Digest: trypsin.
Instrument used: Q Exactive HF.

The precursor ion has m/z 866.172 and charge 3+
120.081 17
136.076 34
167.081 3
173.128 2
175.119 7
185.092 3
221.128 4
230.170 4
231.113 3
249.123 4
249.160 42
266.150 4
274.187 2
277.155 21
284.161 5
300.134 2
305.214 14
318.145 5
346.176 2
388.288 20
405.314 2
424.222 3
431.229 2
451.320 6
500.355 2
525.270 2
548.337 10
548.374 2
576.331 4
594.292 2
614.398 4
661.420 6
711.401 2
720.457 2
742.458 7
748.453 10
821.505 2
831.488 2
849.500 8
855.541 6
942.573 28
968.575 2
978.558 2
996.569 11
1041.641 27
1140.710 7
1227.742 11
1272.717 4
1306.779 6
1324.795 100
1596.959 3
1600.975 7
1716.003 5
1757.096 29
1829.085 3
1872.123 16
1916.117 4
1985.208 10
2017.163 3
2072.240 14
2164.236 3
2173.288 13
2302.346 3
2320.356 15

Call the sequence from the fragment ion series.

Precursor m/z 866.172 at 3+ works out to 2595.494 Da neutral mass.

Here is the y series, read from the C-terminus and starting from water plus a proton (19.018):
y1 175.119: +156.101 = R
y2 274.187: +99.068 = V
y4 500.355: +226.168 = tentatively L/I + L/I
y5 614.398: +114.043 = N
y6 742.458: +128.060 = Q
y7 855.541: +113.083 = L/I
y8 942.573: +87.032 = S
y9 1041.641: +99.068 = V
y10 1140.710: +99.069 = V
y11 1227.742: +87.032 = S
y12 1324.795: +97.053 = P
y13 1757.096: +432.301 = K(+304.21)
y14 1872.123: +115.027 = D
y15 1985.208: +113.085 = L/I
y16 2072.240: +87.032 = S
y17 2173.288: +101.048 = T
y18 2320.356: +147.068 = F
Step from the last y ion to MH+: 276.15 = a gap, perhaps L/I + Y

Take a proton (1.007) as the start and read the b series from the N-terminus:
b2 277.155: +276.148 = a gap, perhaps L/I + Y
b3 424.222: +147.067 = F
b4 525.270: +101.048 = T
b ion 1272.717: +747.447 = an unread stretch

So far the sequence reads <276.148>FTSLDK[TMTpro]PSVVSLQN<226.168>VR, with masses in place of the unread parts. L stands for leucine or isoleucine, which have the same mass.

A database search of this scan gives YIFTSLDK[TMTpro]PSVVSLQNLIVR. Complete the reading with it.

Gap 276.148 -> YI (276.147)
Gap 226.168 -> LI (226.168)
Calculated mass 2595.496 Da; observed 2595.494 Da.

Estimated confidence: 0.99
Annotation:
* 120.081 = imm(F)
* 136.076 = imm(Y)
* 167.081 = internal PS-H2O
* 175.119 = y1
* 185.092 = internal PS
* 221.128 = internal FT-CO
* 231.113 = internal FT-H2O
* 249.123 = internal FT
* 249.160 = a2
* 266.150 = internal PSV-H2O
* 274.187 = y2
* 277.155 = b2
* 284.161 = internal PSV
* 305.214 = intact tag
* 424.222 = b3
* 500.355 = y4
* 525.270 = b4
* 548.337 = internal DK[TMTpro]
* 594.292 = b5-H2O
* 614.398 = y5
* 661.420 = internal LDK[TMTpro]
* 742.458 = y6
* 748.453 = internal SLDK[TMTpro]
* 855.541 = y7
* 942.573 = y8
* 1041.641 = y9
* 1140.710 = y10
* 1227.742 = y11
* 1272.717 = b8
* 1306.779 = y12-H2O
* 1324.795 = y12
* 1757.096 = y13
* 1872.123 = y14
* 1985.208 = y15
* 2072.240 = y16
* 2173.288 = y17
* 2302.346 = y18-H2O
* 2320.356 = y18